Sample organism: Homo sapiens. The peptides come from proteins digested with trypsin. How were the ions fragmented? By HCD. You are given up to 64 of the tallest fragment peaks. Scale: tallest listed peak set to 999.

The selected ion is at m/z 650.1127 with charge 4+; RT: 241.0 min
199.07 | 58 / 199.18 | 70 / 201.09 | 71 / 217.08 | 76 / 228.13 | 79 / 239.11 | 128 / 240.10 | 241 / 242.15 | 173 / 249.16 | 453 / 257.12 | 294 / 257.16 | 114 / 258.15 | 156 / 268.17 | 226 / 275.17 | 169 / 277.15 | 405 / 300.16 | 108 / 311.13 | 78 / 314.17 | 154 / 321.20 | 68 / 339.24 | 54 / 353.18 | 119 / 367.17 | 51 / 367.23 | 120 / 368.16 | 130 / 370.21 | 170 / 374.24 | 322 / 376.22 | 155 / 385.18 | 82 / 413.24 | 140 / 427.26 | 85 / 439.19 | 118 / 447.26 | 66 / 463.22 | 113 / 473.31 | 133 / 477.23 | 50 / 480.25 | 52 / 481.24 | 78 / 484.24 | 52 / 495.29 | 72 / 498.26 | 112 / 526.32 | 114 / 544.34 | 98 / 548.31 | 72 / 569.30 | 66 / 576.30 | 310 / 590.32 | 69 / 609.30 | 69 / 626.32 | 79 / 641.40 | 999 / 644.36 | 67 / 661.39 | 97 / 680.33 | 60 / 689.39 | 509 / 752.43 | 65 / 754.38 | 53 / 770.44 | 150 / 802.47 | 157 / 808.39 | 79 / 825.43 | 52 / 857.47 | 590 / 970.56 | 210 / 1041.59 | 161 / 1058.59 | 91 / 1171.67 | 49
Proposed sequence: IYVAELIQQLQQ[+0.9840]QALSEPAVVQK (0.25) or IYVAELIQQLQ[+0.9840]QQALSEPAVVQK (0.25) or IYVAELIQQLQQQALSEPAVVQK as its M+1 isotope (0.20) or IYVAELIQQLQQQ[+0.9840]ALSEPAVVQK (0.20)
Protein's organism: Homo sapiens | Precursor neutral mass: 2596.422 Da
Peaks accounted for, assuming the first: 275.17 -> y2 +QK, 374.24 -> y3 +V, 473.31 -> y4 +V, 544.34 -> y5 +A, 641.40 -> y6 +P, 321.20 -> y6(2+), 770.44 -> y7 +E, 857.47 -> y8 +S, 970.56 -> y9 +L, 1041.59 -> y10 +A, 277.15 -> b2 +IY, 376.22 -> b3 +V, 447.26 -> b4 +A, 576.30 -> b5 +E, 689.39 -> b6 +L, 802.47 -> b7 +I, 1058.59 -> b9 +QQ, 1171.67 -> b10 +L, 257.16 -> y2-H2O, 258.15 -> y2-NH3, 752.43 -> y7-H2O, 249.16 -> a2, 548.31 -> a5, 661.39 -> a6, 199.07 -> SE-H2O internal, 201.09 -> AE internal, 217.08 -> SE internal, 228.13 -> VQ internal, 242.15 -> IQ internal, 257.12 -> QQ internal, 268.17 -> PAV internal, 300.16 -> VAE internal, 314.17 -> AEL internal, 367.23 -> PAVV internal, 370.21 -> IQQ internal, 413.24 -> VAEL internal, 427.26 -> AELI internal, 463.22 -> YVAE internal, 495.29 -> PAVVQ internal, 498.26 -> QQLQ internal